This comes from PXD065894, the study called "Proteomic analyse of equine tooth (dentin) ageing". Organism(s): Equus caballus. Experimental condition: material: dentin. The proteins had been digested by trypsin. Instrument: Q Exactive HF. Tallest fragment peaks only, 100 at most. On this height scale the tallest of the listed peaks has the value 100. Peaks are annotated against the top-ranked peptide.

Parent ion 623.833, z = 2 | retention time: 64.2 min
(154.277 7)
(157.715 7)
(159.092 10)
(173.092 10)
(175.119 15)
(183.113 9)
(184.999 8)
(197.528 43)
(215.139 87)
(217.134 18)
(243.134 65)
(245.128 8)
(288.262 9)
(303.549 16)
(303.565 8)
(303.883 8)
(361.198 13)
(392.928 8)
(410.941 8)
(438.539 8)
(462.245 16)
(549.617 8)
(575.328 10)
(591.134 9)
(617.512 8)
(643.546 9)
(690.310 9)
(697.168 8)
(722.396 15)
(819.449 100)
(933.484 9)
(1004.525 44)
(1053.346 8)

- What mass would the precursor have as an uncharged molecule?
  By the relation M = (m/z − 1.00728) × 2, M is 1245.651 Da.

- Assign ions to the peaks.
  - 175.12: y1 +R
- 361.20: y2 +W
- 462.25: y3 +T
- 575.33: y4 +L
- 722.40: y5 +F
- 819.45: y6 +P
- 933.48: y7 +N
- 1004.53: y8 +A
- 243.13: b2 +LE
- 215.14: a2
- 217.13: internal-PF-CO
- 245.13: internal-PF
- 159.09: immonium W

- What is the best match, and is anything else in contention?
  1. LEANPFLTWR, probability 99%

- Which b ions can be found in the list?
  b2.

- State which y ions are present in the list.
  y1, y2, y3, y4, y5, y6, y7 and y8.

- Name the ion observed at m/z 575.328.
  The m/z 575.328 peak is y4, meaning the last 4 residues (LTWR), charge 1+.

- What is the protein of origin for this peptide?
  Proprotein convertase subtilisin/kexin type 5 (PCSK5, F6VT99), residues 400 to 409; the same sequence is also encoded elsewhere (other genes: 1).